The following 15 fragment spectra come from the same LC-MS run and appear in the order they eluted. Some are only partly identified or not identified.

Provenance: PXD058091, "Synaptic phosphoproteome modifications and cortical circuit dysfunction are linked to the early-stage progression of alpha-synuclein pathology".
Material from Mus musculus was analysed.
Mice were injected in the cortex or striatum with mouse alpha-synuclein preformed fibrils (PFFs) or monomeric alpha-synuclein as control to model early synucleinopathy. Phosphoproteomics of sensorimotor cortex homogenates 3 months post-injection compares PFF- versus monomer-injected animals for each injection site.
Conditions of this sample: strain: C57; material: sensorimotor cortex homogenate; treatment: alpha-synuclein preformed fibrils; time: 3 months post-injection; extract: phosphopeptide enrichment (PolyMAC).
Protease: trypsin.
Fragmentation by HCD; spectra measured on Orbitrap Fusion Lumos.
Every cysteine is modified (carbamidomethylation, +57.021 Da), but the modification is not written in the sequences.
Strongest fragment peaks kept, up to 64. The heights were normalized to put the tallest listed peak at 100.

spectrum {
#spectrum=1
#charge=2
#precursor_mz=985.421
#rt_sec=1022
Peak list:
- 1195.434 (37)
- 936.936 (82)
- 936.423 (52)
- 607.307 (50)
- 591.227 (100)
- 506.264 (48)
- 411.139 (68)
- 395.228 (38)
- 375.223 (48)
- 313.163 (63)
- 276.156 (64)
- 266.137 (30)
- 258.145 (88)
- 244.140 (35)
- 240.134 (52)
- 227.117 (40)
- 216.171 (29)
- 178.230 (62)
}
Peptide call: SRS[+79.9663]PTPQNQDGDTMVEK
Est. probability: 90%
Modified residues: phosphorylation on S3; Measured neutral mass: 1968.827 Da; Stretches of unproven order: S1-R2, P4-D12, E16-K17
Marked peaks: b2-NH3 227.117; b2 244.140; y2-H2O 258.145; y2 276.156; b3-H3PO4 313.163; y3 375.223; b3 411.139; y4 506.264; b5-H2O 591.227; y5 607.307; prec-H3PO4(2+) 936.423

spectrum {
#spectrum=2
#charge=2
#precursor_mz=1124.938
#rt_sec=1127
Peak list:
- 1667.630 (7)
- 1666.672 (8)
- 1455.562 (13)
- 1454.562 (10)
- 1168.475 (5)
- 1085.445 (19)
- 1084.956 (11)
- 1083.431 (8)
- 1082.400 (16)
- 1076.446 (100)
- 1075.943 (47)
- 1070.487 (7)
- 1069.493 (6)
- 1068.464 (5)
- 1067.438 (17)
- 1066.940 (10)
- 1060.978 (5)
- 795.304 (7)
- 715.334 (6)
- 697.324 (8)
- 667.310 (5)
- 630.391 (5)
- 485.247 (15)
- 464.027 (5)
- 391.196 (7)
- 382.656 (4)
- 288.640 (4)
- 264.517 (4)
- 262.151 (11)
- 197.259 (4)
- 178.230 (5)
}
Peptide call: SATRS[+79.9663]PDSGLDCGSEEEESR
Est. probability: 75%
Competing matches: S[+79.9663]ATRSPDSGLDCGSEEEESR [5%]; SAT[+79.9663]RSPDSGLDCGSEEEESR [5%]
Too few site-determining ions to place the modification firmly.
Measured neutral mass: 2247.861 Da
Marked peaks (first sequence): y2 262.151; y3 391.196; b5-H3PO4 485.247; b7-H3PO4 697.324; b7 795.304; b11-H3PO4 1069.493; prec-H3PO4(2+) 1075.943; prec-H3PO4(2+) M+1 1076.446; y9 1082.400; y13 1454.562; y13 M+1 1455.562; y15 1666.672

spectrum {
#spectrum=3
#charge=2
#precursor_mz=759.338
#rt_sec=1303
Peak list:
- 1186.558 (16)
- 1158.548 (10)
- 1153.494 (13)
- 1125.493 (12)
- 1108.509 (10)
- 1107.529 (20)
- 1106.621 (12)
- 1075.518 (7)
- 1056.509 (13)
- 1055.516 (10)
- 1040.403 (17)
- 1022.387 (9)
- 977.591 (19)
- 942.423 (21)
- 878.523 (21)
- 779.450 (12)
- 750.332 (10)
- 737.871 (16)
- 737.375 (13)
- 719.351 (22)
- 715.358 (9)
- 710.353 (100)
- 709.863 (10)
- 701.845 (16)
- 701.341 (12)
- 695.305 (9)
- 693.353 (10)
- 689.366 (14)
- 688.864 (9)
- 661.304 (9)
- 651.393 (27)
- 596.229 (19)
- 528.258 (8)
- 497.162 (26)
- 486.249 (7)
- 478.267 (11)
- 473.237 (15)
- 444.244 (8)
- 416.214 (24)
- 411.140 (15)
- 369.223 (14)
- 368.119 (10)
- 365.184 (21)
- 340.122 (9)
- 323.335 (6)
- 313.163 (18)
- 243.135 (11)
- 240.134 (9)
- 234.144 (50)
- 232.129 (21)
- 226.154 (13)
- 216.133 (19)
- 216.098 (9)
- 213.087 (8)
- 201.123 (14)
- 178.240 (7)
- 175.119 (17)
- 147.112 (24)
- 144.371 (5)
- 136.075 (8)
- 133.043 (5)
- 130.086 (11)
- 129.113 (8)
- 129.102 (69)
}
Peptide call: SRS[+79.9663]PSTESQLMSK
Est. probability: 95%
Competing matches: S[+79.9663]RSPSTESQLMSK [5%]
Too few site-determining ions to place the modification firmly.
Modified residues: phosphorylation on S3; Measured neutral mass: 1516.661 Da; Stretches of unproven order: S1-S3, P4-E7, S8-Q9
Marked peaks (first sequence): y1-H2O 129.102; imm(R) 129.113; y1-NH3 130.086; y1 147.112; int SQ 216.098; y2-H2O 216.133; y2 234.144; b3-H3PO4 313.163; b6-NH3(2+) 340.122; y3 365.184; b3 411.140; y4 478.267; b10-H3PO4(2+) 528.258; y6 693.353; prec-H3PO4(2+) 710.353; prec-H2O(2+) 750.332; b9-H3PO4 942.423; b9-H2O 1022.387; b9 1040.403; b10-H3PO4 1055.516; y10 1107.529; a10 1125.493; b10 1153.494; b11-H3PO4 1186.558

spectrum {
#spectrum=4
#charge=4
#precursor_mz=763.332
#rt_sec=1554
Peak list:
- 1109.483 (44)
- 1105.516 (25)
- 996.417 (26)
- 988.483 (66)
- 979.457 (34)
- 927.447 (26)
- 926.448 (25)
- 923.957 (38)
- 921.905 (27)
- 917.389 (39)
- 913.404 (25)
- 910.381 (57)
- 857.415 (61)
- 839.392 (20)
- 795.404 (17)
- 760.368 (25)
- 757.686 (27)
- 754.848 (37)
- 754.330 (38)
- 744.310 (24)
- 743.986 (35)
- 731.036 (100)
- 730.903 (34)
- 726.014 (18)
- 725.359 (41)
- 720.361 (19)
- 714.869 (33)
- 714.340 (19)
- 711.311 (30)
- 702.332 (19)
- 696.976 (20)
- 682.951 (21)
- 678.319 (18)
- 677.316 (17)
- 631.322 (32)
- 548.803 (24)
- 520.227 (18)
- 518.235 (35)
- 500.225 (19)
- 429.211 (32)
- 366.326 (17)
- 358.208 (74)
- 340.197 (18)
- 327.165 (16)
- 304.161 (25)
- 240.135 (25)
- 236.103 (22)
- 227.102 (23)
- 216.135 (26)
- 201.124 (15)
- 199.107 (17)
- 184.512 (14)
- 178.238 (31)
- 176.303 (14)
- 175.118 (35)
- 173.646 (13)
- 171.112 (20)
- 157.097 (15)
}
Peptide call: TPDGGHSSQEIKSETSSNPSS[+79.9663]PEICPNK
Est. probability: 70%
Competing matches: TPDGGHSSQEIKSETSSNPS[+79.9663]SPEICPNK [10%]; anything else [20%]
Too few site-determining ions to place the modification firmly.
Measured neutral mass: 3049.299 Da
Marked peaks (first sequence): a2 171.112; b2 199.107; y3-H2O 340.197; y3 358.208; y7(2+) 429.211; y4-H2O 500.225; y4 518.235; y5 631.322; int PEICPN 711.311; y6 760.368; y7 857.415; b18(2+) 921.905; b11 1109.483

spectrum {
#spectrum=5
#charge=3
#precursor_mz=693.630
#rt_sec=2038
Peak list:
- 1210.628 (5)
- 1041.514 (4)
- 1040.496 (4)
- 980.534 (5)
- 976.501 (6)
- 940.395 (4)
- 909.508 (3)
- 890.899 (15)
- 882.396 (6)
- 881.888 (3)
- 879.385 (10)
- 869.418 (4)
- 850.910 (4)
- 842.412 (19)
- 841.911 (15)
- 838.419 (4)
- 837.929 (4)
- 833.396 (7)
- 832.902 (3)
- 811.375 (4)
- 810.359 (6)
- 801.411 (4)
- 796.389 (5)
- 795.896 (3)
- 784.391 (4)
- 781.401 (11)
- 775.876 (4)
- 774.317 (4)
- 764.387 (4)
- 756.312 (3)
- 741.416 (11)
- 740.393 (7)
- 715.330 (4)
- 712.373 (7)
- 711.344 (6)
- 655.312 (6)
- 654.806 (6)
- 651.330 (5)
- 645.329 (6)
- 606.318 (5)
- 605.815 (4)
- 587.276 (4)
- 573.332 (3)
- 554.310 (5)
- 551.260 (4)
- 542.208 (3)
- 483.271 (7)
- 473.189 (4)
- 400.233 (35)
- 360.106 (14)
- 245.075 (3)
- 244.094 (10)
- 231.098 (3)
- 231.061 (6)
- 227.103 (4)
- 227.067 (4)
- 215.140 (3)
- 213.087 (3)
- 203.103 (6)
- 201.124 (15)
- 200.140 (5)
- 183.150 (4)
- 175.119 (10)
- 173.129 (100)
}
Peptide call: DQFGSSHS[+79.9663]LPEVQQHM[+15.9949]R
Est. probability: 50%
Competing matches: DQFGS[+79.9663]SHSLPEVQQHM[+15.9949]R [20%]; DQFGSS[+79.9663]HSLPEVQQHM[+15.9949]R [20%]
Too few site-determining ions to place the modification firmly.
Measured neutral mass: 2077.868 Da
Marked peaks (first sequence): y1 175.119; b2-NH3 227.067; b2 244.094; y4 587.276; y5-CH4SO 651.330; y5 715.330; y15-H3PO4(2+) 869.418; y8-CH4SO 976.501; y8 1040.496

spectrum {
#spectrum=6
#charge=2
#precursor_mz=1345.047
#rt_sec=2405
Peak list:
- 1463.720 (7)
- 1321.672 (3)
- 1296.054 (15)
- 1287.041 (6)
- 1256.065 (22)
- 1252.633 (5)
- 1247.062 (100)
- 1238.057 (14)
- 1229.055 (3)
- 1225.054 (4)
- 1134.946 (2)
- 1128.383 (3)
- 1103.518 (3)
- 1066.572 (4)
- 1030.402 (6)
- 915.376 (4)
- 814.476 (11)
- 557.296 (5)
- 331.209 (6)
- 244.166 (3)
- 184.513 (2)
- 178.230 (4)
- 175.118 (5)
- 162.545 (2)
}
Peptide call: TGES[+79.9663]ARSEDDAAS[+79.9663]GEHDIQIEGVR
Est. probability: 30%
Competing matches: T[+79.9663]GESARSEDDAAS[+79.9663]GEHDIQIEGVR [30%]; TGESARS[+79.9663]EDDAAS[+79.9663]GEHDIQIEGVR [30%]
Too few site-determining ions to place the modification firmly.
Measured neutral mass: 2688.079 Da
Marked peaks (first sequence): y1 175.118; y3 331.209; y7 814.476; b9-H3PO4 915.376; b10-H3PO4 1030.402; y9 1066.572; b10 1128.383; y11 1252.633; prec-H3PO4(2+) 1296.054; y14-H3PO4 1463.720

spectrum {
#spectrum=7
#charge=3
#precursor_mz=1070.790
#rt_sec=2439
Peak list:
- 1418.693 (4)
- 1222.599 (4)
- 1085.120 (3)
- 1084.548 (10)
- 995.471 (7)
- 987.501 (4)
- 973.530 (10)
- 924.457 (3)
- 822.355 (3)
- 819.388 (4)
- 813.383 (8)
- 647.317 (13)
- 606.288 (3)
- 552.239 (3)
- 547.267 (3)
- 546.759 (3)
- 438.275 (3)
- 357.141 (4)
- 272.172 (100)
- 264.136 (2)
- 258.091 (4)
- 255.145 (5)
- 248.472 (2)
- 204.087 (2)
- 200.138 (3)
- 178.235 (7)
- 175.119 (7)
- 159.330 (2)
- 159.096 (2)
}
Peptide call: AAKPCPTEAS[+79.9663]PPAASPSGDSS[+79.9663]PPATAPYDPR
Est. probability: 40%
Competing matches: AAKPCPTEAS[+79.9663]PPAAS[+79.9663]PSGDSSPPATAPYDPR [10%]; AAKPCPTEAS[+79.9663]PPAASPSGDS[+79.9663]SPPATAPYDPR [10%]; AAKPCPTEAS[+79.9663]PPAASPS[+79.9663]GDSSPPATAPYDPR [5%]; anything else [35%]
Too few site-determining ions to place the modification firmly.
Measured neutral mass: 3209.348 Da
Marked peaks (first sequence): y1 175.119; int AK 200.138; y2-NH3 255.145; int PC 258.091; y2 272.172; int PSGD 357.141; b11-H3PO4(2+) 546.759; y5 647.317; y7 819.388; y9 987.501; b10-H3PO4 995.471; y10 1084.548; b15-H3PO4 1418.693

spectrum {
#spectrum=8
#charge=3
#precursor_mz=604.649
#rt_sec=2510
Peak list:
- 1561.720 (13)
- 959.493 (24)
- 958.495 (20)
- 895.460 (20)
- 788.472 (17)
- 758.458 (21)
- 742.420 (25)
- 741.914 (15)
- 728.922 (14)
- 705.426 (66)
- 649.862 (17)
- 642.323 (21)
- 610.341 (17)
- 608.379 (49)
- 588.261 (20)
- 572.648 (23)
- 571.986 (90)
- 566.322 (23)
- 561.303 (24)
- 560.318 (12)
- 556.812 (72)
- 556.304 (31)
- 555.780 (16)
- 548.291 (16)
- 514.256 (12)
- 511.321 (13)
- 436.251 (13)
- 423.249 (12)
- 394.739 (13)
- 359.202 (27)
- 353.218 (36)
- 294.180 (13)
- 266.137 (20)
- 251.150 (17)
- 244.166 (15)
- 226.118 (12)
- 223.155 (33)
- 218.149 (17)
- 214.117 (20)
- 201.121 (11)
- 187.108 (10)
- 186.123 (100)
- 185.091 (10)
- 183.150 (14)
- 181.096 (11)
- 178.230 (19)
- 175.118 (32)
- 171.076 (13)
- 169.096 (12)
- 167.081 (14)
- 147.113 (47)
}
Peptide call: NVGKDPLTTT[+79.9663]PPPPVAK
Est. probability: 75%
Competing matches: NVGKDPLT[+79.9663]TTPPPPVAK [20%]; NVGKDPLTT[+79.9663]TPPPPVAK [5%]
Too few site-determining ions to place the modification firmly.
Measured neutral mass: 1810.925 Da
Marked peaks (first sequence): y1 147.113; a2 186.123; y2-NH3 201.121; b2 214.117; y2 218.149; int PPV 294.180; y7(2+) 353.218; y8-H3PO4(2+) 394.739; y5 511.321; b5 514.256; prec-H3PO4(3+) 571.986; y6 608.379; y7 705.426; y8-H3PO4 788.472

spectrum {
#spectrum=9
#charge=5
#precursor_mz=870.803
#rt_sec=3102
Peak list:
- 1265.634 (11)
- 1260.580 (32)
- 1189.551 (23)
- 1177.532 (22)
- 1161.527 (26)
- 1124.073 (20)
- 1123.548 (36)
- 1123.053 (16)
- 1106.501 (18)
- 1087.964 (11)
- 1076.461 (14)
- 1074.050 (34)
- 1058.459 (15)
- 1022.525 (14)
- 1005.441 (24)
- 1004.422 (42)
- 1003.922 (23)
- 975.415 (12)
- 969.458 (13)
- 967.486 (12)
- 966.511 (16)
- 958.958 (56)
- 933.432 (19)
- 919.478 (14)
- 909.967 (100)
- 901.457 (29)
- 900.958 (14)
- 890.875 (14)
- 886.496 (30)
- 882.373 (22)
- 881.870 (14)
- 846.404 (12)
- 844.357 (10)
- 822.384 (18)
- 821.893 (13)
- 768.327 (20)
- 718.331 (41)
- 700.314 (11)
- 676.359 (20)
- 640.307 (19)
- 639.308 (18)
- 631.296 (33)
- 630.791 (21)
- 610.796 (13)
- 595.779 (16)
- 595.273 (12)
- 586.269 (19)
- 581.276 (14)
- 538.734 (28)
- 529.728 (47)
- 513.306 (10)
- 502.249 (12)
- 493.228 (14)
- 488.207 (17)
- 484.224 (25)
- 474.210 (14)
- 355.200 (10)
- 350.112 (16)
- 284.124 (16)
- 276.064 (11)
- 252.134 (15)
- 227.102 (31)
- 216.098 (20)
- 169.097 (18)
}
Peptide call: [-17.0265]-QRPHESPCTLACDTSGPEVSQIPCRPQPQS[+79.9663]PLGSQEKK
Est. probability: 90%
Modified residues: cyclisation to pyroglutamate on the N-terminus and phosphorylation on S30; Measured neutral mass: 4348.979 Da; Stretches of unproven order: Q1-H4, P7-C8, T14-G16, P17-E18, S20-I22, P23-S30, P31-L32, G33-K38
Marked peaks: int SQ 216.098; int PE 227.102; int CD 276.064; int GPE 284.124; int PLGS 355.200; b12(3+) 474.210; b8(2+) 488.207; b4 502.249; b9-H2O(2+) 529.728; b9(2+) 538.734; b10-H2O(2+) 586.269; b10(2+) 595.273; b10(2+) M+1 595.779; b11(2+) 630.791; b5 631.296; int PCRPQ 639.308; y6 676.359; b6-H2O 700.314; b6 718.331; b13(2+) 768.327; y14-NH3(2+) 821.893; b16-H2O(2+) 881.870; b16-NH3(2+) 882.373; y8 886.496; b16(2+) 890.875; y16-H3PO4(2+) 909.967; y16(2+) 958.958; y17-H3PO4(2+) 966.511; b8 975.415; b18(2+) 1003.922; b18(2+) M+1 1004.422; b9-H2O 1058.459; y19-H3PO4(2+) 1074.050; b9 1076.461; b20-H2O(2+) 1087.964; y19(2+) 1123.053; y19(2+) M+1 1123.548; b10 1189.551; b11 1260.580

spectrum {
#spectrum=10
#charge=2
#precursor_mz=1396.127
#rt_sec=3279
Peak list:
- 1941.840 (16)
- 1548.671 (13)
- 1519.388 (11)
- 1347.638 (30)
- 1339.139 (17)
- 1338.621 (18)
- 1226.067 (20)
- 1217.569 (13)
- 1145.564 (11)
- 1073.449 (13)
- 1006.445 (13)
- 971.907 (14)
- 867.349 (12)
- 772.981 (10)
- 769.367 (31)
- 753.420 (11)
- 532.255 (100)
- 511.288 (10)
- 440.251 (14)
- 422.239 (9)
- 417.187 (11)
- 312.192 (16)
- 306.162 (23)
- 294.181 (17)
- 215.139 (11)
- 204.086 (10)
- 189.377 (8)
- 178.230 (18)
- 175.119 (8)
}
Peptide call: ELPLTQAPSAHSSITSGSCPGT[+79.9663]PEMR
Est. probability: 90%
Modified residues: phosphorylation on T22; Measured neutral mass: 2790.239 Da; Stretches of unproven order: E1-A7, P8-C19, P20-T22, P23-E24
Marked peaks: y1 175.119; a2 215.139; y2 306.162; a3 312.192; int PLTQ 440.251; int PLTQA 511.288; y4 532.255; b7 753.420; y7-H3PO4 769.367; y7 867.349; y10-H3PO4 1073.449

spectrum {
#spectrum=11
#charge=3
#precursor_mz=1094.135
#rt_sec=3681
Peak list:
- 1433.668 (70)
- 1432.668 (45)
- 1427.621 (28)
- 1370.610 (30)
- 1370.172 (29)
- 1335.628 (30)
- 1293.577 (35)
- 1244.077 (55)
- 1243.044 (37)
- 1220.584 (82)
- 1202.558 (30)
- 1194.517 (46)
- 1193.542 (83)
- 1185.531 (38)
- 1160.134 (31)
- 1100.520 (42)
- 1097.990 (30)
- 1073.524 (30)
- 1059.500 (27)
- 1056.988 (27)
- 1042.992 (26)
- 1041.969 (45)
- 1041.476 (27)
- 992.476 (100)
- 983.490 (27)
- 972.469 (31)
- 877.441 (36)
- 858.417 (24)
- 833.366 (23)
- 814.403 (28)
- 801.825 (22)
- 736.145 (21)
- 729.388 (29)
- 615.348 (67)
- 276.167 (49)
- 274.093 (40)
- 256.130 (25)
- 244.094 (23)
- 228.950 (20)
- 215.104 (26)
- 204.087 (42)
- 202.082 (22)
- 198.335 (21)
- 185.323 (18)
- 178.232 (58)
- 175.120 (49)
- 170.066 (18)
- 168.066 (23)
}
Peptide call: VDNS[+79.9663]SLTGESEPQTRS[+79.9663]PDFTNENPLETR
Est. probability: 40%
Competing matches: VDNSS[+79.9663]LTGESEPQTRS[+79.9663]PDFTNENPLETR [40%]; VDNSS[+79.9663]LTGESEPQT[+79.9663]RSPDFTNENPLETR [10%]; VDNS[+79.9663]SLTGESEPQT[+79.9663]RSPDFTNENPLETR [5%]
Too few site-determining ions to place the modification firmly.
Measured neutral mass: 3279.383 Da
Marked peaks (first sequence): y1 175.120; b2 215.104; int NE 244.094; y2 276.167; y5 615.348; y6 729.388; y7 858.417; y8 972.469; y17-H3PO4(2+) 992.476; y17(2+) 1041.476; y18-H3PO4(2+) 1056.988; y9 1073.524; y19-H3PO4(2+) 1100.520; y21-H3PO4(2+) 1193.542; y10-H2O 1202.558; y10 1220.584; y22-H3PO4(2+) 1244.077; y11 1335.628; b14-H3PO4 1427.621; y12 1432.668; y12 M+1 1433.668

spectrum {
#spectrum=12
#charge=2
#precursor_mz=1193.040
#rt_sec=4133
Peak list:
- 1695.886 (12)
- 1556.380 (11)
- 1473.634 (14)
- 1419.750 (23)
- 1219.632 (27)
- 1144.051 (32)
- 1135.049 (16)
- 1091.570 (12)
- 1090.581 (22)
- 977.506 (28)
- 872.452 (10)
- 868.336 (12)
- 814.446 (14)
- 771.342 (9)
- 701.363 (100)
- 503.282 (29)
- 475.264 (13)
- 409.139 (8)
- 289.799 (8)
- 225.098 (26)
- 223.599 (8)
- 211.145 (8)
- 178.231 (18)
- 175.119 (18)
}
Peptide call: HSS[+79.9663]ATESADSIEIYIPEAQTR
Est. probability: 35%
Competing matches: HSSATES[+79.9663]ADSIEIYIPEAQTR [30%]; HSSAT[+79.9663]ESADSIEIYIPEAQTR [20%]; anything else [15%]
Too few site-determining ions to place the modification firmly.
Measured neutral mass: 2384.065 Da
Marked peaks (first sequence): y1 175.119; int IP 211.145; b2 225.098; y4 475.264; y6 701.363; y7 814.446; b9-H3PO4 868.336; y8 977.506; y9 1090.581; prec-H3PO4(2+) 1144.051; y10 1219.632; y12 1419.750; b14-H3PO4 1473.634

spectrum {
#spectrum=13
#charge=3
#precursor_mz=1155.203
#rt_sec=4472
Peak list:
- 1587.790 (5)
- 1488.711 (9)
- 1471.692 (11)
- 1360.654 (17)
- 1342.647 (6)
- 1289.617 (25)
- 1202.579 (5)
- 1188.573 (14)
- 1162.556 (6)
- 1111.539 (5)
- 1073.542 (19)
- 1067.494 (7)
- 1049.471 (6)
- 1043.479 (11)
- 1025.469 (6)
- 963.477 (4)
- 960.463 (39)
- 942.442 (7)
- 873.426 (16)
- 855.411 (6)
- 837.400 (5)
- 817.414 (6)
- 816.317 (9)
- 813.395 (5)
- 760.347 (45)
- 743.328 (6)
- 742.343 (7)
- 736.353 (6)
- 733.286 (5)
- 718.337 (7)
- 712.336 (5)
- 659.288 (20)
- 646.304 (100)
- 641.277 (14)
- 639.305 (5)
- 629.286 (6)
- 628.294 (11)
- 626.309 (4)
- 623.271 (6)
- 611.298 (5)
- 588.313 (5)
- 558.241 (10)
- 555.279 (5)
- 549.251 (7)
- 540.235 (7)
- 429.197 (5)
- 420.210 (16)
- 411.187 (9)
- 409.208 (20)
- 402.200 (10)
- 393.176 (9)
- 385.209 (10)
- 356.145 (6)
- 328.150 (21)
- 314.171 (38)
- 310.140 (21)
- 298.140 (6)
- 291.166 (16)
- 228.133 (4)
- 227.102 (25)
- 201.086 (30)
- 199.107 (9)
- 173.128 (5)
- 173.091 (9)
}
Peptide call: AELAPETTETPVET[+79.9663]PETVQATDLSLNPEEGSK
Est. probability: 85%
Competing matches: AELAPETTET[+79.9663]PVETPETVQATDLSLNPEEGSK [5%]
Too few site-determining ions to place the modification firmly.
Modified residues: phosphorylation on T14; Measured neutral mass: 3462.587 Da; Stretches of unproven order: A1-E2, P5-E6, P11-T17, G30-K32
Marked peaks (first sequence): a2 173.091; int TP 199.107; b2 201.086; int PE 227.102; int VQ 228.133; y3 291.166; int APE 298.140; int PET-H2O 310.140; b3 314.171; int PET 328.150; int PEE 356.145; b4 385.209; y4-H2O 402.200; y4 420.210; int PETT 429.197; y5 549.251; int PETVQ 555.279; int PETTE 558.241; b6 611.298; y6-H2O 628.294; y6-NH3 629.286; y6 646.304; int PETTET 659.288; y14-NH3(2+) 736.353; y7-H2O 742.343; y7-NH3 743.328; y7 760.347; b8 813.395; y8-H2O 855.411; y8 873.426; b9 942.442; y9 960.463; b10-H2O 1025.469; b10 1043.479; y10 1073.542; y11 1188.573; y12 1289.617; y13-H2O 1342.647; y13 1360.654; y14-NH3 1471.692; y14 1488.711; y15 1587.790

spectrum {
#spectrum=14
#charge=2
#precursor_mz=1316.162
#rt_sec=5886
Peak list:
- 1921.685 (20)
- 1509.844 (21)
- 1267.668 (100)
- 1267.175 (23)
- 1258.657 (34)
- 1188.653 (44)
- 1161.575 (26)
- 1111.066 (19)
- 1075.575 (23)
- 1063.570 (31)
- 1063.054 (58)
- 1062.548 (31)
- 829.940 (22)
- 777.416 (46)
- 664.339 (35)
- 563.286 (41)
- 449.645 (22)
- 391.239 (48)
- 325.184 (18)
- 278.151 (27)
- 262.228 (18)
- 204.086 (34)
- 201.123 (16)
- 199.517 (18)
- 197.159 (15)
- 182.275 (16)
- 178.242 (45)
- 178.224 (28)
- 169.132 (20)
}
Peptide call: VLQS[+79.9663]PVSSEDHAILQAVLTGDLMK
Est. probability: 85%
Competing matches: anything else [15%]
Modified residues: phosphorylation on S4; Measured neutral mass: 2630.309 Da; Stretches of unproven order: V1-S4, P5-D10, H11-I13, Q15-V17, G20-D21, M23-K24
Marked peaks: y2 278.151; y3 391.239; y5 563.286; y6 664.339; y7 777.416; y20(2+) 1062.548; y20(2+) M+1 1063.054; y10 1075.575; b11-H3PO4 1161.575; y11 1188.653; prec-H3PO4(2+) 1267.175; y14 1509.844

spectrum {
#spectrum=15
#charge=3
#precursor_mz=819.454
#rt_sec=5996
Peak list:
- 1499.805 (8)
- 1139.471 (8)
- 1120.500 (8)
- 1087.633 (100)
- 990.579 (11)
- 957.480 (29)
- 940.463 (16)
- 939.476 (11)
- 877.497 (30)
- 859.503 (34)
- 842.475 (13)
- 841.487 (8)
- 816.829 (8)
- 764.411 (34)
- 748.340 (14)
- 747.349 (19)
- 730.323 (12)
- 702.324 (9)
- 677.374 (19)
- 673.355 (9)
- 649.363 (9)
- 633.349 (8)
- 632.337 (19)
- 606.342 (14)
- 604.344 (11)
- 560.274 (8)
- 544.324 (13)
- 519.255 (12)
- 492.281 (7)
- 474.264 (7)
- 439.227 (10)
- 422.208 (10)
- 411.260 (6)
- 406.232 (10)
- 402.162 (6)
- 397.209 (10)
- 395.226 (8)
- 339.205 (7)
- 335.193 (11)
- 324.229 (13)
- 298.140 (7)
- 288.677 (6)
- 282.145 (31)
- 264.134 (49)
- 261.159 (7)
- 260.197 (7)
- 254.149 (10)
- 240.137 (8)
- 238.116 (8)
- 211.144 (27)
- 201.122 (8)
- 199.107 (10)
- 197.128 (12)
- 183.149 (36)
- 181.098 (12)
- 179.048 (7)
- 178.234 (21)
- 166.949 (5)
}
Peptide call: QLQS[+79.9663]PLPLPTTLPLLSASIASTK
Est. probability: 99%
Modified residues: phosphorylation on S4; Measured neutral mass: 2455.340 Da; Stretches of unproven order: Q1-L6, P7-L8, P9-L12, S18-I19, S21-K23
Marked peaks: int PT-H2O 181.098; int PL-CO 183.149; int PT 199.107; int LS 201.122; int PL 211.144; int LPL 324.229; y3 335.193; y4 406.232; int PLLS 411.260; b4-H3PO4 439.227; y11(2+) 544.324; y6 606.342; b6-H3PO4 649.363; y7 677.374; b6-NH3 730.323; b6 747.349; y8 764.411; b8-H3PO4 859.503; y9 877.497; b8-H2O 939.476; b8-NH3 940.463; b8 957.480; y10 990.579; y11 1087.633